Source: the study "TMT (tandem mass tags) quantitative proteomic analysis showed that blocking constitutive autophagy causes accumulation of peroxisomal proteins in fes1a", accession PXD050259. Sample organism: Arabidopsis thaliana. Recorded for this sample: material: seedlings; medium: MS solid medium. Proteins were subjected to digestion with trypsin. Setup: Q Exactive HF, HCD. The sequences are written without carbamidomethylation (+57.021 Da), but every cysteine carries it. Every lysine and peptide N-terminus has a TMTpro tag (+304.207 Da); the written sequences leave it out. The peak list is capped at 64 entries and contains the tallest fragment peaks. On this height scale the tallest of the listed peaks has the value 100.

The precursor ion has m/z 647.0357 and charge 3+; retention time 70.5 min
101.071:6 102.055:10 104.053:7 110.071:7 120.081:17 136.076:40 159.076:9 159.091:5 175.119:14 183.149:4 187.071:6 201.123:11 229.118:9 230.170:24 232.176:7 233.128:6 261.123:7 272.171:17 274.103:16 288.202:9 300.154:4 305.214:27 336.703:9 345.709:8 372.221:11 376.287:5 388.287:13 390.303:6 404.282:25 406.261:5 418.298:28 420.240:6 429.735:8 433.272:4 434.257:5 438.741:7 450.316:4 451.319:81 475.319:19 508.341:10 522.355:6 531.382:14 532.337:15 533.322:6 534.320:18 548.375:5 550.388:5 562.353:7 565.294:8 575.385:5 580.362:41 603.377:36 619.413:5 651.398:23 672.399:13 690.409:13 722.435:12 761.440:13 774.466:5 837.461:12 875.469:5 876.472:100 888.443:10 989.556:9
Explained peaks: b7+ 876.47; y1+ 451.32; y2+ 580.36; b4+ 603.38; cleaved tag 305.21; b1+ 404.28; y3+ 651.40; b2+ 475.32; int SAD 274.10; b3+ 532.34; b5-H2O+ 672.40; b6+ 761.44; b5+ 690.41; y5+ 837.46; y4+ 722.44; int DI-CO 201.12; immonium E 102.06; int AS 159.08; int DI 229.12; b8+ 989.56; y2-H2O+ 562.35; int AD 187.07; a1+ 376.29; a4+ 575.39; int ADI 300.15
First choice: VAGASADILDAAEK (near certain, 99%)
PTMs: only the fixed ones
Molecular formula: C72[13C]14H145N17[15N]4O28
Precursor mass error: -3.4 ppm
Backbone bonds with an ion: 13 of 13
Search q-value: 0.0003
Order taken from the database: none